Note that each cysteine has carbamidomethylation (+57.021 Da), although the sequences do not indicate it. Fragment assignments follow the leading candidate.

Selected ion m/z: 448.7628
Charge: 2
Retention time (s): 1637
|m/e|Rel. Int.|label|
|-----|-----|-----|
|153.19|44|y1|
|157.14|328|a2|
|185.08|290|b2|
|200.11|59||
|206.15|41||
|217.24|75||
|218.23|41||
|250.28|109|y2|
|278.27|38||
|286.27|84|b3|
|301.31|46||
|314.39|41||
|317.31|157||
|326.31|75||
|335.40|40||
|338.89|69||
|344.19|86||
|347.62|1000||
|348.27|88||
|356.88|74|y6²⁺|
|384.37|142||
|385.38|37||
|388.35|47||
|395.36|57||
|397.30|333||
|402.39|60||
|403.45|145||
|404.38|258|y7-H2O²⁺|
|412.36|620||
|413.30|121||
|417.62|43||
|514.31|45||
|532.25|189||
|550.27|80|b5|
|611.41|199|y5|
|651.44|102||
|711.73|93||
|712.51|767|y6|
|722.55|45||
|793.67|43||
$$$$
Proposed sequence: ALTYTPPK[Label:13C(6)] (prob. 0.99)
Modified residues: a heavy SILAC label on K8
Elemental formula: C36[13C]6H67N9O12
Matched intensity: 36%
Bonds covered: 5 of 7
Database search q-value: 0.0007
Protein's organism: Saccharomyces cerevisiae
Observed mass: 895.511 Da
Residues the ladder does not order: A1-L2, Y4-T5

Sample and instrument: Species sampled: Saccharomyces cerevisiae. Sample conditions: material: cells; medium: synthetic complete medium (SILAC light/heavy); time: early logarithmic phase. Enzyme used for proteolysis: trypsin. Instrument: LTQ Orbitrap Velos, CID. MS2 resolution: low (0.5 m/z tolerance).